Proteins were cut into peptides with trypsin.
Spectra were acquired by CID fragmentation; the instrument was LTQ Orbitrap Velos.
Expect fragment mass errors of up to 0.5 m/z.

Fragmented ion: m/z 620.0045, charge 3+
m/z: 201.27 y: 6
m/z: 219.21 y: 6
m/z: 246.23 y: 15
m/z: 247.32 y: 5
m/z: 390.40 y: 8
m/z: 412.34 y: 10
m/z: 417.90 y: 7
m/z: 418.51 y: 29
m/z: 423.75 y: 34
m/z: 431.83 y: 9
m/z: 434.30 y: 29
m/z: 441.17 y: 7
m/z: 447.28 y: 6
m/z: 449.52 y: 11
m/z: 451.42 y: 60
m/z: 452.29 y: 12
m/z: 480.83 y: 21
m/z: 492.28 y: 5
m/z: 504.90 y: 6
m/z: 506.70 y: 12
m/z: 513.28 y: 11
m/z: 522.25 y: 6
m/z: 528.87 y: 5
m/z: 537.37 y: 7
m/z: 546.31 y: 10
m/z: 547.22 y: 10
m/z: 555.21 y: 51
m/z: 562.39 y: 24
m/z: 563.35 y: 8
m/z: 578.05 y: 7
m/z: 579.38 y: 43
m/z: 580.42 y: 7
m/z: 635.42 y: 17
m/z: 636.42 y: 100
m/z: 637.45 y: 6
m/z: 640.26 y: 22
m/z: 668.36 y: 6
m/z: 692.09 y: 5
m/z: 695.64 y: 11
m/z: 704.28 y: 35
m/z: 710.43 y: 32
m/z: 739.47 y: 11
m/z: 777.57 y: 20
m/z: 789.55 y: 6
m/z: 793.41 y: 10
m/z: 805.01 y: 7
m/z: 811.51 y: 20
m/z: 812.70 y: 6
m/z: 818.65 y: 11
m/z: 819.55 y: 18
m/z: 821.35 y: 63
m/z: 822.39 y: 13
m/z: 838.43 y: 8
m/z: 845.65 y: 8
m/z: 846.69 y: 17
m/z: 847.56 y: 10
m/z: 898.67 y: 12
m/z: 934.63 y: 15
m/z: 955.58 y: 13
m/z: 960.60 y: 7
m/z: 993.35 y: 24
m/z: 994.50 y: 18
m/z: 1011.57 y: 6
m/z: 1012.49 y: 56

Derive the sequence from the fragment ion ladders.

The precursor has m/z 620.0045 and charge 3+, which gives a neutral mass of 1856.992 Da.

The y-ion series, read from the C-terminus, with a start of 19.018 (water plus a proton):
y1 451.42: +432.40 = K(+304.21)
y2 579.38: +127.96 = Q
y3 636.42: +57.04 = G
y5 846.69: +210.27 = maybe L/I + P; order not shown
y(n) 960.60: +113.91 = tentatively N, or G + G
What remains between the final y ion and the whole peptide (MH+)? 897.40 = an unassigned stretch

For the b series, read from the N-terminus and start from a proton (1.007):
b1 434.30: +433.29 = E with the terminal +304.21
b3 710.43: +276.13 = maybe E + F, or E + M(+15.99), or L/I + Y; order not shown
b4 811.51: +101.08 = T
b6 955.58: +144.07 = maybe G + S; order not shown
b7 1012.49: +56.91 = G

From b 811.51, y 960.60 and the neutral mass: 86.90 = S
From b 955.58, y 960.60 and the neutral mass: 57.17 = G

From these steps alone: [iTRAQ8plex]-E<276.13>TSGG<210.27>GQK[iTRAQ8plex].

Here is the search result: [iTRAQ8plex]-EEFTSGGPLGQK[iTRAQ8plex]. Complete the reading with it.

EF accounts for the 276.13 gap (calc. 276.111).
PL accounts for the 210.27 gap (calc. 210.137).
Calculated mass 1857.009 Da; observed 1856.992 Da.

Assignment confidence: 90%
Peaks accounted for: 636.42 is y3+, 451.42 is y1+, 1012.49 is b7+, 555.21 is b8++, 579.38 is y2+, 704.28 is b11++, 423.75 is y5++, 710.43 is b3+, 434.30 is b1+, 562.39 is y2-NH3+, 480.83 is y7++, 811.51 is b4+, 846.69 is y5+, 955.58 is b6+, 506.70 is b7++, 695.64 is b11-H2O++, 546.31 is b8-H2O++ or b2-NH3+, 793.41 is b4-H2O+, 847.56 is y5+ isotope, 960.60 is y7+, 580.42 is y2+ isotope, 812.70 is b4+ isotope, 637.45 is y3+ isotope